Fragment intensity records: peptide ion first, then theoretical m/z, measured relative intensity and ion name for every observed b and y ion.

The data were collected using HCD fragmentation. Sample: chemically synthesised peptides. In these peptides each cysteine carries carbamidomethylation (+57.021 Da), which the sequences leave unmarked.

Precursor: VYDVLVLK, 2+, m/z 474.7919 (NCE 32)
BEGIN PEAKS
(147.113 15) (y1)
(260.197 39) (y2)
(263.139 15) (b2)
(359.265 27) (y3)
(378.166 32) (b3)
(472.349 18) (y4)
(477.234 5) (b4)
(571.418 24) (y5)
(590.318 14) (b5)
(686.445 100) (y6)
(849.508 60) (y7)
END PEAKS

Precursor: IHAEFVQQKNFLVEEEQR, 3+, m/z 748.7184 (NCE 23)
BEGIN PEAKS
(251.150 50) (b2)
(303.178 6) (y2)
(322.187 8) (b3)
(432.220 3) (y3)
(451.230 5) (b4)
(541.293 2) (b9 2+)
(561.263 7) (y4)
(598.298 12) (b5)
(646.336 5) (y10 2+)
(671.849 16) (b11 2+)
(690.305 19) (y5)
(697.367 10) (b6)
(710.365 5) (y11 2+)
(728.391 23) (b12 2+)
(774.394 5) (y12 2+)
(777.925 19) (b13 2+)
(789.374 29) (y6)
(823.928 5) (y13 2+)
(825.425 6) (b7)
(842.446 2) (b14 2+)
(897.463 10) (y14 2+)
(902.458 15) (y7)
(906.968 3) (b15 2+)
(953.484 9) (b8)
(961.984 16) (y15 2+)
(971.489 4) (b16 2+)
(997.503 100) (y16 2+)
(1035.518 2) (b17 2+)
(1049.526 7) (y8)
(1081.579 1) (b9)
(1163.569 9) (y9)
(1291.664 1) (y10)
END PEAKS

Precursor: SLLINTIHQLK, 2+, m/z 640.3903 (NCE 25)
BEGIN PEAKS
(147.113 18) (y1)
(201.123 64) (b2)
(260.197 9) (y2)
(314.207 100) (b3)
(388.255 18) (y3)
(427.292 18) (b4)
(483.790 36) (y8 2+)
(525.314 36) (y4)
(540.332 91) (y9 2+)
(638.398 18) (y5)
(739.446 27) (y6)
(853.489 100) (y7)
(892.525 9) (b8)
(966.573 64) (y8)
(1079.657 27) (y9)
(1133.668 9) (b10)
END PEAKS

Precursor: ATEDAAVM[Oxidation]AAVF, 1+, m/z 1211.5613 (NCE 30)
BEGIN PEAKS
(417.162 30) (b4)
(488.199 35) (b5)
(559.236 100) (b6)
(658.304 54) (b7)
(805.340 43) (b8)
(876.377 62) (b9)
(947.414 38) (b10)
END PEAKS

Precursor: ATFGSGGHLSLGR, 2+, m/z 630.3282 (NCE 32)
BEGIN PEAKS
(173.092 15) (b2)
(175.119 9) (y1)
(232.140 14) (y2)
(341.703 6) (y6 2+)
(345.224 10) (y3)
(370.214 4) (y7 2+)
(377.182 4) (b4)
(398.725 8) (y8 2+)
(432.257 38) (y4)
(442.241 20) (y9 2+)
(470.752 43) (y10 2+)
(544.286 87) (y11 2+)
(545.341 25) (y5)
(594.810 25) (y12 2+)
(682.399 18) (y6)
(715.316 8) (b8)
(739.421 22) (y7)
(796.442 48) (y8)
(828.400 3) (b9)
(883.474 37) (y9)
(940.496 100) (y10)
(1028.516 3) (b11)
(1087.564 42) (y11)
END PEAKS

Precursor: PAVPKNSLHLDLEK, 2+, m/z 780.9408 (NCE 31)
BEGIN PEAKS
(147.113 6) (y1)
(169.097 100) (b2)
(268.166 47) (b3)
(276.155 6) (y2)
(365.218 2) (b4)
(389.239 11) (y3)
(472.769 2) (b9 2+)
(504.266 9) (y4)
(529.311 2) (b10 2+)
(586.825 12) (b11 2+)
(598.835 6) (y10 2+)
(617.350 8) (y5)
(643.367 6) (b12 2+)
(647.362 92) (y11 2+)
(694.388 2) (b7)
(696.896 19) (y12 2+)
(707.888 10) (b13 2+)
(732.414 4) (y13 2+)
(754.409 13) (y6)
(807.472 2) (b8)
(867.493 4) (y7)
(944.531 3) (b9)
(954.525 7) (y8)
(1057.615 3) (b10)
(1068.568 17) (y9)
(1172.642 5) (b11)
(1196.663 6) (y10)
(1285.726 3) (b12)
(1293.716 88) (y11)
(1392.785 3) (y12)
(1414.769 1) (b13)
(1463.822 1) (y13)
END PEAKS

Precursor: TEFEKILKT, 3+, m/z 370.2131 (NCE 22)
BEGIN PEAKS
(120.066 8) (y1)
(231.098 25) (b2)
(237.668 4) (y4 2+)
(248.160 7) (y2)
(301.715 3) (y5 2+)
(361.245 8) (y3)
(366.237 3) (y6 2+)
(378.166 2) (b3)
(439.771 100) (y7 2+)
(474.329 6) (y4)
(495.287 38) (b8 2+)
(504.292 54) (y8 2+)
(507.209 3) (b4)
(602.424 8) (y5)
(635.304 2) (b5)
(731.466 5) (y6)
END PEAKS

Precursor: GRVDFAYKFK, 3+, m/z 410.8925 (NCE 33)
BEGIN PEAKS
(147.113 8) (y1)
(214.130 8) (b2)
(214.616 2) (b4 2+)
(288.150 1) (b5 2+)
(293.173 5) (y4 2+)
(294.181 33) (y2)
(313.198 5) (b3)
(328.692 2) (y5 2+)
(422.276 14) (y3)
(428.225 100) (b4)
(575.294 34) (b5)
(585.340 17) (y4)
(646.331 13) (b6)
(656.377 8) (y5)
(809.394 3) (b7)
END PEAKS

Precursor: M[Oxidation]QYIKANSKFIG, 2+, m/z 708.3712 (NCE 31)
BEGIN PEAKS
(189.123 14) (y2)
(276.101 81) (b2)
(336.192 10) (y3)
(433.215 5) (b7 2+)
(439.165 84) (b3)
(464.287 5) (y4)
(476.731 2) (b8 2+)
(540.779 39) (b9 2+)
(551.319 5) (y5)
(552.249 20) (b4)
(570.824 3) (y10 2+)
(614.313 100) (b10 2+)
(634.854 3) (y11 2+)
(665.362 4) (y6)
(670.855 26) (b11 2+)
(680.344 3) (b5)
(736.399 11) (y7)
(751.381 12) (b6)
(864.494 23) (y8)
(865.424 11) (b7)
(977.578 17) (y9)
(1080.551 15) (b9)
(1140.641 20) (y10)
END PEAKS

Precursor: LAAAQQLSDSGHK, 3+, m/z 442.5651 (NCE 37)
BEGIN PEAKS
(147.113 14) (y1)
(185.128 69) (b2)
(214.616 1) (y4 2+)
(256.166 42) (b3)
(284.172 37) (y2)
(315.646 5) (y6 2+)
(327.203 26) (b4)
(341.193 20) (y3)
(428.225 79) (y4)
(455.261 14) (b5)
(543.252 30) (y5)
(583.320 5) (b6)
(630.284 100) (y6)
(743.368 44) (y7)
(871.427 12) (y8)
(999.485 2) (y9)
(1070.522 2) (y10)
END PEAKS

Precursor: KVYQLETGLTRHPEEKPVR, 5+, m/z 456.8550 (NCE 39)
BEGIN PEAKS
(175.119 100) (y1)
(186.124 10) (y3 2+)
(228.171 13) (b2)
(274.187 11) (y2)
(371.240 83) (y3)
(391.234 21) (b3)
(416.898 4) (y10 3+)
(427.740 51) (y7 2+)
(454.593 3) (y11 3+)
(473.600 13) (y12 3+)
(496.270 7) (y8 2+)
(499.335 37) (y4)
(507.283 19) (y13 3+)
(519.293 17) (b4)
(550.297 4) (y14 3+)
(574.320 7) (y9 2+)
(624.844 30) (y10 2+)
(628.378 57) (y5)
(632.377 7) (b5)
(681.386 11) (y11 2+)
(709.897 41) (y12 2+)
(757.420 37) (y6)
(760.421 30) (y13 2+)
(761.419 11) (b6)
(824.942 7) (y14 2+)
(854.473 34) (y7)
(991.532 11) (y8)
END PEAKS

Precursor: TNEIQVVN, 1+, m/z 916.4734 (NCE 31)
BEGIN PEAKS
(133.061 5) (y1)
(216.098 30) (b2)
(232.129 9) (y2)
(345.140 100) (b3)
(458.225 39) (b4)
(459.256 8) (y4)
(586.283 23) (b5)
(685.352 32) (b6)
(784.420 9) (b7)
END PEAKS

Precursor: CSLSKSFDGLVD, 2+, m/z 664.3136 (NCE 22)
BEGIN PEAKS
(134.045 4) (y1)
(233.113 50) (y2)
(248.070 9) (b2)
(361.154 8) (b3)
(448.186 4) (b4)
(491.719 4) (b9 2+)
(548.261 88) (b10 2+)
(576.281 4) (b5)
(584.298 10) (y11 2+)
(597.795 66) (b11 2+)
(810.381 4) (b7)
(880.441 6) (y8)
(925.408 8) (b8)
(967.473 12) (y9)
(982.430 11) (b9)
(1080.557 10) (y10)
(1095.514 100) (b10)
END PEAKS

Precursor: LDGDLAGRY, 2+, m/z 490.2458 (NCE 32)
BEGIN PEAKS
(182.081 12) (y1)
(229.118 38) (b2)
(286.140 11) (b3)
(338.182 2) (y2)
(395.204 30) (y3)
(401.167 16) (b4)
(466.241 65) (y4)
(579.325 68) (y5)
(694.352 14) (y6)
(751.373 100) (y7)
(798.410 2) (b8)
(866.400 77) (y8)
END PEAKS